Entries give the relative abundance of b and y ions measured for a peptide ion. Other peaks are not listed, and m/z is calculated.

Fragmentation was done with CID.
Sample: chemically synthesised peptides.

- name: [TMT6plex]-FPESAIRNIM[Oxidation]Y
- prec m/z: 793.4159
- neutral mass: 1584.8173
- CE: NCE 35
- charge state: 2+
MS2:
'377.239': 50 "b1"
'603.334': 20 "b3"
'629.361': 10 "b9++"
'702.879': 40 "b10++"
'712.345': 40 "y5"
'761.403': 999 "b5"
'983.498': 20 "y8"
'1209.593': 80 "y10"

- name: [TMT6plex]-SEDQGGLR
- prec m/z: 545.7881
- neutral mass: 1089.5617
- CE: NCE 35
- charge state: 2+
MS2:
'175.119': 120 "y1"
'201.627': 20 "y4++"
'288.203': 20 "y2"
'317.202': 30 "b1"
'345.224': 40 "y3"
'387.691': 20 "y7++"
'402.246': 60 "y4"
'446.245': 150 "b2"
'530.305': 959 "y5"
'561.272': 999 "b3"
'645.331': 100 "y6"
'689.330': 80 "b4"
'746.352': 50 "b5"
'774.374': 40 "y7"
'803.373': 140 "b6"
'916.457': 170 "b7"

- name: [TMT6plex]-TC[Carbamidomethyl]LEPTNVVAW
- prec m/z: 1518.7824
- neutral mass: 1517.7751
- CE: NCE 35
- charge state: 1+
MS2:
'491.249': 60 "b2"
'604.333': 100 "b3"
'733.375': 749 "b4"
'786.414': 30 "y7"
'830.428': 30 "b5"
'931.476': 80 "b6"
'1028.541': 20 "y9"
'1045.519': 450 "b7"
'1144.587': 869 "b8"
'1243.655': 979 "b9"
'1314.693': 999 "b10"

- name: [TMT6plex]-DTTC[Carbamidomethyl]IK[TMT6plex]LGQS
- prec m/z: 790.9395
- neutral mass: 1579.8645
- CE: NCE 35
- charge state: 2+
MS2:
'345.197': 220 "b1"
'446.245': 70 "b2"
'547.292': 80 "b3"
'589.336': 999 "b6++"
'645.878': 779 "b7++"
'674.389': 360 "b8++"
'707.323': 180 "b4"
'738.418': 879 "b9++"
'761.472': 300 "y5"
'820.407': 170 "b5"
'874.556': 110 "y6"
'1034.587': 140 "y7"
'1135.634': 150 "y8"
'1177.665': 40 "b6"
'1236.682': 240 "y9"
'1290.749': 20 "b7"
'1347.771': 20 "b8"

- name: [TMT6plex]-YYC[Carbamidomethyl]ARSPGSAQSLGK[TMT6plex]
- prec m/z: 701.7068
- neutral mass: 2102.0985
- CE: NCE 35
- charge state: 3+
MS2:
'376.276': 160 "y1"
'393.234': 200 "b1"
'433.297': 699 "y2"
'460.274': 30 "y7++"
'472.237': 539 "b5++"
'515.753': 270 "b6++"
'537.311': 120 "y9++"
'546.381': 420 "y3"
'556.297': 150 "b2"
'564.279': 40 "b7++"
'580.827': 40 "y10++"
'592.790': 80 "b8++"
'633.413': 659 "y4"
'636.306': 190 "b9++"
'658.878': 170 "y11++"
'671.824': 310 "b10++"
'694.396': 40 "y12++"
'716.328': 160 "b3"
'735.854': 320 "b11++"
'761.472': 210 "y5"
'774.412': 290 "y13++"
'779.370': 440 "b12++"
'787.365': 150 "b4"
'832.509': 150 "y6"
'835.912': 200 "b13++"
'855.943': 999 "y14++"
'864.422': 190 "b14++"
'919.541': 80 "y7"
'943.466': 80 "b5"
'976.562': 80 "y8"
'1030.498': 50 "b6"
'1073.615': 370 "y9"
'1160.647': 170 "y10"
'1184.572': 20 "b8"
'1271.604': 10 "b9"
'1342.641': 40 "b10"
'1470.700': 20 "b11"
'1557.732': 30 "b12"
'1670.816': 20 "b13"

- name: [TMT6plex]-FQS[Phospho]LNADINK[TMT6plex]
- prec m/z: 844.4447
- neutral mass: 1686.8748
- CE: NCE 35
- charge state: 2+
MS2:
'376.276': 170 "y1"
'377.239': 170 "b1"
'490.319': 180 "y2"
'505.297': 240 "b2"
'592.300': 10 "y8++"
'603.403': 999 "y3"
'718.430': 240 "y4"
'785.380': 40 "b4"
'789.467': 180 "y5"
'899.423': 110 "b5"
'903.510': 320 "y6"
'970.460': 120 "b6"
'1016.594': 539 "y7"
'1085.487': 609 "b7"
'1183.592': 80 "y8"
'1198.571': 100 "b8"
'1311.651': 10 "y9"
'1312.614': 70 "b9"

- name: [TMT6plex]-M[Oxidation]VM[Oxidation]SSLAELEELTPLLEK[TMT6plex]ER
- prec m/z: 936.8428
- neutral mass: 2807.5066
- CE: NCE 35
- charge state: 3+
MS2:
'557.345': 428 "y7++"
'607.869': 143 "y8++"
'728.932': 143 "y10++"
'849.996': 143 "y12++"
'903.546': 143 "y5"
'910.458': 285 "b6"
'1110.537': 143 "b8"
'1113.683': 999 "y7"
'1214.731': 428 "y8"
'1216.661': 143 "y19++"
'1317.705': 143 "b19++"
'1327.815': 285 "y9"

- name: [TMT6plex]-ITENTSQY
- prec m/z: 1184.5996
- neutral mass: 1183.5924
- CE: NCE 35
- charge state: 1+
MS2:
'343.254': 40 "b1"
'444.302': 90 "b2"
'498.219': 10 "y4"
'573.345': 250 "b3"
'687.387': 330 "b4"
'741.305': 10 "y6"
'788.435': 400 "b5"
'842.353': 40 "y7"
'875.467': 370 "b6"
'1003.526': 999 "b7"

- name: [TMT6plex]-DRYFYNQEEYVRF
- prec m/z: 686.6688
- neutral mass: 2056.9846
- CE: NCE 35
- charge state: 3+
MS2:
'251.153': 55 "b2++"
'345.197': 111 "b1"
'421.256': 55 "y3"
'485.735': 55 "y7++"
'487.750': 55 "b5++"
'501.298': 55 "b2"
'544.772': 333 "b6++"
'584.319': 333 "y4"
'608.801': 444 "b7++"
'624.288': 111 "y9++"
'664.362': 666 "b3"
'673.322': 444 "b8++"
'713.362': 278 "y5"
'737.844': 999 "b9++"
'811.430': 111 "b4"
'819.375': 721 "b10++"
'842.404': 278 "y6"
'857.405': 333 "y12++"
'868.910': 333 "b11++"
'970.463': 166 "y7"
'1084.506': 55 "y8"
'1216.595': 166 "b7"

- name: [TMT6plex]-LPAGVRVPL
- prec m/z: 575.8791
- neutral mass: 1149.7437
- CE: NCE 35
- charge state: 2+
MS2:
'229.155': 90 "y2"
'343.254': 519 "b1"
'404.756': 20 "y8++"
'412.271': 470 "b6++"
'440.307': 20 "b2"
'461.805': 130 "b7++"
'484.324': 10 "y4"
'510.332': 30 "b8++"
'511.344': 30 "b3"
'568.366': 20 "b4"
'640.414': 30 "y6"
'667.434': 40 "b5"
'711.451': 30 "y7"
'808.504': 999 "y8"
'823.535': 10 "b6"
'922.604': 30 "b7"

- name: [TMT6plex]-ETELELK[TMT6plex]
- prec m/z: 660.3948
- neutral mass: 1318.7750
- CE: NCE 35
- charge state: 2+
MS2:
'359.213': 360 "b1"
'376.276': 420 "y1"
'460.260': 160 "b2"
'489.360': 839 "y2"
'589.303': 689 "b3"
'618.402': 420 "y3"
'702.387': 370 "b4"
'731.486': 699 "y4"
'831.430': 999 "b5"
'860.529': 270 "y5"
'944.514': 400 "b6"
'961.577': 729 "y6"

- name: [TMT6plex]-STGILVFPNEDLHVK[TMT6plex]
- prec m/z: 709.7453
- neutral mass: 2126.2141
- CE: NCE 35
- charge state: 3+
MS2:
'306.705': 160 "y3++"
'317.202': 20 "b1"
'363.247': 130 "y4++"
'376.276': 649 "y1"
'418.250': 20 "b2"
'420.761': 60 "y5++"
'475.271': 789 "b3"
'485.282': 50 "y6++"
'542.303': 50 "y7++"
'588.355': 330 "b4"
'590.830': 729 "y8++"
'612.403': 589 "y3"
'664.364': 480 "y9++"
'701.440': 310 "b5"
'725.487': 160 "y4"
'770.440': 60 "y11++"
'800.508': 999 "b6"
'826.982': 719 "y12++"
'840.514': 170 "y5"
'855.493': 30 "y13++"
'876.480': 450 "b14++"
'906.017': 30 "y14++"
'947.576': 999 "b7"
'969.557': 70 "y6"
'1083.600': 80 "y7"
'1158.672': 20 "b9"
'1180.652': 340 "y8"
'1287.715': 40 "b10"
'1327.721': 60 "y9"
'1402.742': 140 "b11"
'1515.826': 180 "b12"

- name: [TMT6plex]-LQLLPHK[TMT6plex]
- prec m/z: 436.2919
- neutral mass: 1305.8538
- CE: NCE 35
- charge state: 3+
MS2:
'257.171': 290 "y2++"
'305.697': 999 "y3++"
'343.254': 10 "b1"
'362.239': 20 "y4++"
'376.276': 300 "y1"
'466.300': 50 "b6++"
'471.313': 160 "b2"
'513.335': 180 "y2"
'584.397': 559 "b3"
'610.387': 559 "y3"
'697.481': 609 "b4"

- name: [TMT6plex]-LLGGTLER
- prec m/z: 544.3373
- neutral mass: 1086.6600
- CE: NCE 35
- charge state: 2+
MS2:
'175.119': 330 "y1"
'288.161': 30 "y5++"
'304.162': 20 "y2"
'316.672': 10 "y6++"
'343.254': 490 "b1"
'417.246': 10 "y3"
'456.338': 320 "b2"
'513.360': 180 "b3"
'518.293': 30 "y4"
'570.381': 90 "b4"
'575.315': 70 "y5"
'632.336': 500 "y6"
'671.429': 380 "b5"
'745.420': 679 "y7"
'784.513': 410 "b6"
'913.556': 999 "b7"